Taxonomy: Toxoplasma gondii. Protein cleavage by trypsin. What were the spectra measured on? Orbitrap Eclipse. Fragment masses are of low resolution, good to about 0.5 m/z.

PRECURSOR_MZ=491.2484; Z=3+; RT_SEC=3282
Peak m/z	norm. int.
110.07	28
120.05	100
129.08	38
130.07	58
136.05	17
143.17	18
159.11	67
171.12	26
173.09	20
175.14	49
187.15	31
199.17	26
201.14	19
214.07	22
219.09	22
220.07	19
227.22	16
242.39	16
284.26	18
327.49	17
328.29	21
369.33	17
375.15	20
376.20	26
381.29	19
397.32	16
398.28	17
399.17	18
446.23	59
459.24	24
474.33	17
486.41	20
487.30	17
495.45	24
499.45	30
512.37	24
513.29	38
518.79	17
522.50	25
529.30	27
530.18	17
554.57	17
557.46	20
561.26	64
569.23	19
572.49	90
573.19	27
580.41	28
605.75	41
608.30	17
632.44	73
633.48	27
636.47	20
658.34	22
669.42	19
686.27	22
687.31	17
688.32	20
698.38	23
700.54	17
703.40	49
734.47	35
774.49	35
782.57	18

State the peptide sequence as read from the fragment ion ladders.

Precursor m/z = 491.2484, charge = 3+, neutral mass = 1470.723 Da.

For the y series, read from the C-terminus and start from water plus a proton (19.018):
y1 175.14: +156.12 = R
y3 375.15: +200.01 = a gap, perhaps A + E, or L/I + S, or T + V
y4 446.23: +71.08 = A
y5 561.26: +115.03 = D
y6 632.44: +71.18 = A
y7 703.40: +70.96 = A
y8 774.49: +71.09 = A
Last y ion to whole peptide (MH+): 697.24 = a gap, not read here

From a start of one proton (1.007), the b ions read from the N-terminal end:
b 328.29: +327.28 = a gap, not read here
b 399.17: +70.88 = A
b 512.37: +113.20 = L/I
b 698.38: +186.01 = W

That gives [327.28 Da]ALWAAADA[200.01 Da]R; these steps do not settle the rest. I and L are not distinguished.

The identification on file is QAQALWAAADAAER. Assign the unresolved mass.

- QAQ: calculated 327.154, observed 327.28
- AE: calculated 200.080, observed 200.01
Total: 1470.722 Da calculated, 1470.723 Da from the precursor.

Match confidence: very high
Fragment matches: y6 = 632.44, W immonium = 159.11, y5 = 561.26, y4 = 446.23, y1 = 175.14, y7 = 703.40, y8 = 774.49, y6 iso1 = 633.48, b5 = 512.37, b6 = 698.38, b3 = 328.29, y3 = 375.15, b4 = 399.17